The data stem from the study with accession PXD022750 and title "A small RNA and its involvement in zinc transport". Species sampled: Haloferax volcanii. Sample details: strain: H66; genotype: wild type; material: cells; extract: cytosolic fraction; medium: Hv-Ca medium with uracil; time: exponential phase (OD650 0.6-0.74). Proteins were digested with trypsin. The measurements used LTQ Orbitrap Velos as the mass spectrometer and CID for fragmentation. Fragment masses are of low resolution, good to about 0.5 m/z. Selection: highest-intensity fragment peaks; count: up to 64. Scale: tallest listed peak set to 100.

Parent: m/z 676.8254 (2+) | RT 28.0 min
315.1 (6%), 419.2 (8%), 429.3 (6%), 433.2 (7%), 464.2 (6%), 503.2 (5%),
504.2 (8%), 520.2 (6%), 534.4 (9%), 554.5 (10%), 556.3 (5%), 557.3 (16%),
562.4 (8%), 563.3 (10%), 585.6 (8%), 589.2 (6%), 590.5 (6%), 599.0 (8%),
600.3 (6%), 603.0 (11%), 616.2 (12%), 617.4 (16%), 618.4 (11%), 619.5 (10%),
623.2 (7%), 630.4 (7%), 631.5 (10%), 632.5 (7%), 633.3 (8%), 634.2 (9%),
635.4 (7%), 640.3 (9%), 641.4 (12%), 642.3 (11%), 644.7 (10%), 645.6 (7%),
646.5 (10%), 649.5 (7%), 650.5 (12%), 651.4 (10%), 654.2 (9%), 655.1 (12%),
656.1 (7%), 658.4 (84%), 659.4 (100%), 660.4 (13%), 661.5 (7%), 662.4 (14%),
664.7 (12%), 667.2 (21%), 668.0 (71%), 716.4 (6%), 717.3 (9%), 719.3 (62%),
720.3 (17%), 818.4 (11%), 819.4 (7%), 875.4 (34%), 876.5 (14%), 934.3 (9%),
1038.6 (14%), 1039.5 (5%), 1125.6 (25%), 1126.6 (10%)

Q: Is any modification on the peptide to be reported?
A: Negative.

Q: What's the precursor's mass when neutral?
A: 1351.636 Da [(m/z − 1.00728) × 2].

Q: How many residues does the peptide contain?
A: Its length is 13 residues.

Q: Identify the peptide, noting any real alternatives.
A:
1) LNSYGVGQDGSQK	firm, 99%

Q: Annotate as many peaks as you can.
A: y4 (419.2); y5 (534.4); y6 (662.4); y7 (719.3); y8 (818.4); y9 (875.4); y10 (1038.6); y11 (1125.6); y11^2 (563.3); b3 (315.1); b9 (934.3); y9-H2O^2 (429.3); b6-NH3 (617.4); precursor-H2O^2 (668.0); y7 M+1 (720.3); y9 M+1 (876.5); y10 M+1 (1039.5); y11 M+1 (1126.6)

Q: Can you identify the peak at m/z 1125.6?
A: The peak at m/z 1125.6 belongs to y11, i.e. the last 11 residues (SYGVGQDGSQK), charge 1+.

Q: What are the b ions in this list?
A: b3 and b9.